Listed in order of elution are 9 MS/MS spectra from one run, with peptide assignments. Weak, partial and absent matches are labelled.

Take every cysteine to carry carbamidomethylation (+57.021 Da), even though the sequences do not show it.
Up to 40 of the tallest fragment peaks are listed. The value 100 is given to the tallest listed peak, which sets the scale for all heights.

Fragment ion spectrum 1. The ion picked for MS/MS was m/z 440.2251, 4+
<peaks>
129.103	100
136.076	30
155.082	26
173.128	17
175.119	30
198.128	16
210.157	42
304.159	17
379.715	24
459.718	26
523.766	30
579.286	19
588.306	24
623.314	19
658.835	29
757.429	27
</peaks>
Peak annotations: 175.119 is y1, 304.159 is y2, 459.718 is y7^2, 523.766 is y8^2, 623.314 is y10^2, 658.835 is y11^2, 579.286 is y9-NH3^2
Proposed peptide: QAELAAQKAREEEER
Posterior probability: 0.90
Other contenders: none
Precursor mass error: +0.5 ppm
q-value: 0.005
Protein match: Arginine and glutamate-rich protein 1 (ARGLU1, Q9NWB6)
Observed mass: 1756.871 Da
Residues the ladder does not order: Q1-L4, A6-Q7, A9-E13

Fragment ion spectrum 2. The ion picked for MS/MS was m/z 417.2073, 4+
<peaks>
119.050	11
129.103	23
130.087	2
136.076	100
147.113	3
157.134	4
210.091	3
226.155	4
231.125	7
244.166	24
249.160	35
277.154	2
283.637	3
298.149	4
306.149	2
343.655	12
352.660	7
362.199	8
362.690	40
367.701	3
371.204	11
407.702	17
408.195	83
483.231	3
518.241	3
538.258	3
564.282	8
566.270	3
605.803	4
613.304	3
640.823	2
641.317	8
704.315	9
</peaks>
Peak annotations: no ion series assigned
Proposed peptide: unassigned
Observed mass: 1664.800 Da

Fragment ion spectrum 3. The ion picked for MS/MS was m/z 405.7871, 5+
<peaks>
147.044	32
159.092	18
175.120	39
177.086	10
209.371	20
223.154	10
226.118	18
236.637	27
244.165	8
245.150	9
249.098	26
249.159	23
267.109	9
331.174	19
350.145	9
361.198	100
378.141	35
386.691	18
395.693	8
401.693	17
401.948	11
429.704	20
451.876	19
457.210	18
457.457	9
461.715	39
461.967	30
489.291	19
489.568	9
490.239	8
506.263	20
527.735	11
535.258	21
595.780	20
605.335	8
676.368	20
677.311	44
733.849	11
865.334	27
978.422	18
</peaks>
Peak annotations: 175.120 is y1, 361.198 is y2, 489.291 is y3, 245.150 is y3^2, 331.174 is y5^2, 395.693 is y6^2, 595.780 is y9^2, 677.311 is y10^2, 451.876 is y10^3, 733.849 is y11^2, 489.568 is y11^3, 535.258 is y12^3, 236.637 is y3-NH3^2, 386.691 is y6-H2O^2, 249.098 is int. EH-H2O, 267.109 is int. EH, 159.092 is imm W
Proposed peptide: YEEHLYERDEGDKWR
Posterior probability: 0.99
Other contenders: none
Precursor mass error: -1.6 ppm
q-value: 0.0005
Protein match: Glutathione S-transferase class-mu 26 kDa isozyme (P08515)
Observed mass: 2023.899 Da
Residues the ladder does not order: Y1-E3, E7-D9, G11-D12

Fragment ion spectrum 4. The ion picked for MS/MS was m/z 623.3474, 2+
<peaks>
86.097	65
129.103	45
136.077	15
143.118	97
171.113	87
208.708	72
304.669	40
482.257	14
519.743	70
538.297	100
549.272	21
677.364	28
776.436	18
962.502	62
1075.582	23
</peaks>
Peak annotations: 549.272 is y4, 677.364 is y5, 776.436 is y6, 962.502 is y8, 1075.582 is y9, 538.297 is y9^2, 171.113 is b2, 129.103 is y1-H2O, 143.118 is a2, 86.097 is imm L/I
Proposed peptide: AVLGEVKLCEK
Posterior probability: 0.99
Other contenders: none
Precursor mass error: +0.3 ppm
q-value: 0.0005
Protein match: Elongation factor 1-gamma (EEF1G, P26641)
Observed mass: 1244.680 Da
Residues the ladder does not order: A1-V2, G4-E5, L8-K11

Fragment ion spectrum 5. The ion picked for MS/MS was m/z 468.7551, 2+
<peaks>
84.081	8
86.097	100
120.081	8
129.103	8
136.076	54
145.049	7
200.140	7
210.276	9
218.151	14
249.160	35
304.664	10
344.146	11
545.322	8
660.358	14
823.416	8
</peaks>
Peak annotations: 218.151 is y2, 545.322 is y5, 660.358 is y6, 823.416 is y7, 129.103 is y1-H2O, 200.140 is y2-H2O, 249.160 is a2, 344.146 is int. DID, 84.081 is imm K-NH3, 86.097 is imm L/I, 136.076 is imm Y
Proposed peptide: LYDIDVAK
Posterior probability: 0.90
Other contenders: none
Precursor mass error: -0.8 ppm
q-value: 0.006
Protein match: Large ribosomal subunit protein uL23 (RPL23A, P62750)
Observed mass: 935.496 Da
Residues the ladder does not order: I4-V6, A7-K8

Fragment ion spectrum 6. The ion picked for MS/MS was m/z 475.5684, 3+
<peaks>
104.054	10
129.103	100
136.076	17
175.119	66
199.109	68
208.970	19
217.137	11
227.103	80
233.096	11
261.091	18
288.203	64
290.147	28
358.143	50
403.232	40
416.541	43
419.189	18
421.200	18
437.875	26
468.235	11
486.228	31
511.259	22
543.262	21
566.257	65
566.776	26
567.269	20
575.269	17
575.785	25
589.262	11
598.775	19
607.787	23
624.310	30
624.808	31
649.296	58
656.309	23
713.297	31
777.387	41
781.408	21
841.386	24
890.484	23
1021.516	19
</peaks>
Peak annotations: 175.119 is y1, 290.147 is y2, 419.189 is y3, 566.257 is y4, 713.297 is y5, 841.386 is y6, 421.200 is y6^2, 543.262 is y8^2, 607.787 is y9^2, 656.309 is y10^2, 437.875 is y10^3, 649.296 is y5-CH4SO, 777.387 is y6-CH4SO, 1021.516 is y8-CH4SO, 511.259 is y8-CH4SO^2, 575.785 is y9-CH4SO^2, 598.775 is y9-H2O^2, 624.310 is y10-CH4SO^2, 358.143 is int. PEM, 104.054 is imm M, 624.808 is y10-CH4SO^2 isotope
Proposed peptide: LPEMLKM[+15.9949]FEDR
Posterior probability: 0.99
Other contenders: none
Precursor mass error: -0.4 ppm
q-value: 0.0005
Protein match: Glutathione S-transferase class-mu 26 kDa isozyme (P08515)
Observed mass: 1423.683 Da
Residues the ladder does not order: M4-L5

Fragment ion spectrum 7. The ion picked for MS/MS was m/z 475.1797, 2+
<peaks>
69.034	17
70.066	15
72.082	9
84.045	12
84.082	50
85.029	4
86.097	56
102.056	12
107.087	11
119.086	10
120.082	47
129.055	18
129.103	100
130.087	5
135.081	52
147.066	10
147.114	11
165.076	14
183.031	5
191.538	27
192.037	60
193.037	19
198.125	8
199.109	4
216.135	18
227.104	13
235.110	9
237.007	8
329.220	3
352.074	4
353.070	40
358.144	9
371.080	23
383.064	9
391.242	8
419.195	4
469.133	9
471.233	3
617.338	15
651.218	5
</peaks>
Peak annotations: no ion series assigned
Proposed peptide: not identified
Observed mass: 948.345 Da

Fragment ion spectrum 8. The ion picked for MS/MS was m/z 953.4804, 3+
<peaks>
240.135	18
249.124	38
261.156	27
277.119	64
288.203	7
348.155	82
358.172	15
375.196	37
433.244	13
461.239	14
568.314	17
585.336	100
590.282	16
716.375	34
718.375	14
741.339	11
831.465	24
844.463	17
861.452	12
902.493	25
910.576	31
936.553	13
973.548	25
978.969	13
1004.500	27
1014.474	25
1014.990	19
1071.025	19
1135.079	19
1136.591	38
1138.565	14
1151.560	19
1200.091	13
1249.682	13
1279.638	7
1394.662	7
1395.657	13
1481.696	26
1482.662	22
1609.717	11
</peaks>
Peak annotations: 261.156 is y2, 375.196 is y3, 585.336 is y5, 716.375 is y6, 844.463 is y7, 1004.500 is y8, 1151.560 is y9, 1279.638 is y10, 1394.662 is y11, 1481.696 is y12, 741.339 is y12^2, 1609.717 is y13, 978.969 is y16^2, 1014.474 is y17^2, 1071.025 is y18^2, 1135.079 is y19^2, 277.119 is b2, 348.155 is b3, 461.239 is b4, 590.282 is b5, 718.375 is b6, 831.465 is b7, 902.493 is b8, 973.548 is b9, 1136.591 is b10, 1249.682 is b11, 358.172 is y3-NH3, 568.314 is y5-NH3, 249.124 is a2, 433.244 is a4
Proposed peptide: FEALEKIAAYLQSDQFCKMPINNK
Posterior probability: 0.99
Other contenders: none
Precursor mass error: +1.8 ppm
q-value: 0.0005
Protein match: Glutathione S-transferase Mu 3 (GSTM3, P21266)
Observed mass: 2857.419 Da
Residues the ladder does not order: F1-E2, P20-I21, N23-K24

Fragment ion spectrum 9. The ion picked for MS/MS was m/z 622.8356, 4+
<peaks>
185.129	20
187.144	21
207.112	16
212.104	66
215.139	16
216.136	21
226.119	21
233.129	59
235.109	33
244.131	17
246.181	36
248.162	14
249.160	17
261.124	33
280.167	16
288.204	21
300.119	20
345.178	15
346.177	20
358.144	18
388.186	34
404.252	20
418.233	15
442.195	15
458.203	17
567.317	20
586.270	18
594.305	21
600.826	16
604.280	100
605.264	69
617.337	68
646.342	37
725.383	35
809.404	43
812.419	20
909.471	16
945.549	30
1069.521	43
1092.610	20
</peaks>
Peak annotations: no ion series assigned
Proposed peptide: no reliable match
Observed mass: 2487.313 Da

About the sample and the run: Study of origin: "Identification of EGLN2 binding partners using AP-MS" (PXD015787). Species sampled: Homo sapiens. The study seeks substrates of the prolyl hydroxylase EglN2 in triple negative breast cancer by trapping enzyme-substrate complexes with DMOG (plus hypoxia) treatment. GST-control or GST-EglN2 pull-downs from HIF-1α-depleted breast cancer cells, under normoxia or hypoxia + DMOG, were analysed by LC-MS/MS to find binding partners. Sample details: material: cell lysate GST pull-down; extract: GST affinity purification, tryptic peptides. Proteins were subjected to digestion with trypsin. For these measurements the instrument was Q Exactive and fragmentation was done by HCD.